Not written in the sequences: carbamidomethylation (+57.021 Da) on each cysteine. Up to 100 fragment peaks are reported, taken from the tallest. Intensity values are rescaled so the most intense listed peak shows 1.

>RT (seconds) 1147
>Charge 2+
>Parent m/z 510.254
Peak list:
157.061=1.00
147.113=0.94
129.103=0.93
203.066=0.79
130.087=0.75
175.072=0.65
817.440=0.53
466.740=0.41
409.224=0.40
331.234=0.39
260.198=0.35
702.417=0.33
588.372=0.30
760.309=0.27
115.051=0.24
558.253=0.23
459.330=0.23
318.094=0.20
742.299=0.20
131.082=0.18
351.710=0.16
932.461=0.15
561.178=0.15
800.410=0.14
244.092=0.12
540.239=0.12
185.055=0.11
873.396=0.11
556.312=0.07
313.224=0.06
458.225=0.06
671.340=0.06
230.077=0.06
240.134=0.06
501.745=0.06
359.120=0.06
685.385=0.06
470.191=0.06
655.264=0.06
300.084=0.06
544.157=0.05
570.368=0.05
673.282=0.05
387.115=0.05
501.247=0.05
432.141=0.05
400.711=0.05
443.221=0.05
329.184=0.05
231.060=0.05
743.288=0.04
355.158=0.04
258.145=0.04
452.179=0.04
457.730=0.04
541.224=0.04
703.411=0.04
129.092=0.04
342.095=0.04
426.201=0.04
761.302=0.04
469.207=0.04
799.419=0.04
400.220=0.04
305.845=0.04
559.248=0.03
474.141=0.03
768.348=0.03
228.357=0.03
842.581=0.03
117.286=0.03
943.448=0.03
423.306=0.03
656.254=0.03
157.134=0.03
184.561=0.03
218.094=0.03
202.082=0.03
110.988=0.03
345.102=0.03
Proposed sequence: SDDNEKALK
Assignment confidence: very strong
Modifications: none | Molecular formula: C41H70N12O18 | Explained intensity: 76% | Protein: Adenylate kinase 2, mitochondrial (AK2, P54819) | Neutral mass: 1018.493 Da | Stretches of unproven order: none
Annotated peaks: 129.103 [y(1)-H2O] | 130.087 [y(1)-NH3] | 147.113 [y(1)] | 175.072 [a(2)] | 185.055 [b(2)-H2O] | 202.082 [internal-DN-CO] | 203.066 [b(2)] | 230.077 [internal-DN] | 231.060 [internal-DD] | 240.134 [internal-EK-H2O] | 244.092 [internal-NE] | 258.145 [internal-EK] | 260.198 [y(2)] | 300.084 [b(3)-H2O] | 313.224 [y(3)-H2O] | 318.094 [b(3)] | 329.184 [internal-EKA] | 331.234 [y(3)] | 345.102 [internal-DDN] | 351.710 [y(6)^2+] | 359.120 [internal-DNE] | 400.220 [y(7)-H2O^2+] | 400.711 [y(7)-NH3^2+] | 409.224 [y(7)^2+] | 432.141 [b(4)] | 457.730 [y(8)-H2O^2+] | 458.225 [y(8)-NH3^2+] | 459.330 [y(4)] | 466.740 [y(8)^2+] | 501.247 [precursor-H2O^2+] | 501.745 [precursor-NH3^2+] | 544.157 [b(5)-NH3] | 561.178 [b(5)] | 570.368 [y(5)-H2O] | 588.372 [y(5)] | 685.385 [y(6)-NH3] | 702.417 [y(6)] | 742.299 [b(7)-H2O] | 743.288 [b(7)-NH3] | 760.309 [b(7)] | 800.410 [y(7)-NH3] | 817.440 [y(7)] | 873.396 [b(8)] | 932.461 [y(8)]

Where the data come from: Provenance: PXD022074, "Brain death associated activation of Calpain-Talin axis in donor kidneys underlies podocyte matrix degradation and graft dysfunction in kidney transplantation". Taxon: Homo sapiens. The sample: run type: fraction series; material: kidney cortex biopsy, pooled; fraction: gel slice 19. Cleavage enzyme: trypsin. Mass spectrometer: Q Exactive HF.